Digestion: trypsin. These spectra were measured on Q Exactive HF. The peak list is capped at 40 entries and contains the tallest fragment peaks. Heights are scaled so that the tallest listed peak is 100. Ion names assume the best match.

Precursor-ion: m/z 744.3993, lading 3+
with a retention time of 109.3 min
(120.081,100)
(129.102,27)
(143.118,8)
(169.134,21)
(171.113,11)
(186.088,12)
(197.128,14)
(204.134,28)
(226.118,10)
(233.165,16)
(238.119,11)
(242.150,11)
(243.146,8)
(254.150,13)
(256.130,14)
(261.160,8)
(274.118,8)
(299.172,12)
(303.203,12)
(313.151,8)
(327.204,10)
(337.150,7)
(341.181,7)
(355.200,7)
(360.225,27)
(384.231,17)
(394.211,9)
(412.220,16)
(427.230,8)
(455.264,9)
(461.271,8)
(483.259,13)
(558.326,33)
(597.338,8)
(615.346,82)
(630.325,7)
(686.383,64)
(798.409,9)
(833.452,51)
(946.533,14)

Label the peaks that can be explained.
204.134: y2 +GK, 303.203: y3 +V, 360.225: y4 +G, 461.271: y5 +T, 558.326: y6 +P, 615.346: y7 +G, 686.383: y8 +A, 833.452: y9 +F, 946.533: y10 +L, 242.150: b3 +AGL, 299.172: b4 +G, 427.230: b5 +Q, 798.409: b8 +ENK, 129.102: y1-18, 597.338: y7-18, 143.118: internal GL-28, 169.134: internal PV-28, 171.113: internal GL, 186.088: internal GQ, 197.128: internal PV, 226.118: internal AGP, 233.165: internal FL-28, 238.119: internal GPT-18, 243.146: internal NK, 254.150: internal PVG, 256.130: internal GPT, 261.160: internal FL, 313.151: internal GPTG, 341.181: internal PVGS, 355.200: internal PTGV, 412.220: internal PTGVG, 120.081: imm F

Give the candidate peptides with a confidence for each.
AGLGQENKPVGSFLFAGPTGVGK
Reliability: very high
Next best: none in contention

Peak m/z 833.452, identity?
The identity of the m/z 833.452 peak is y9: the last 9 residues (FAGPTGVGK), charge 1+.

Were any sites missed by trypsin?
Missed sites: 0.

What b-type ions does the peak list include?
b3, b4, b5 and b8.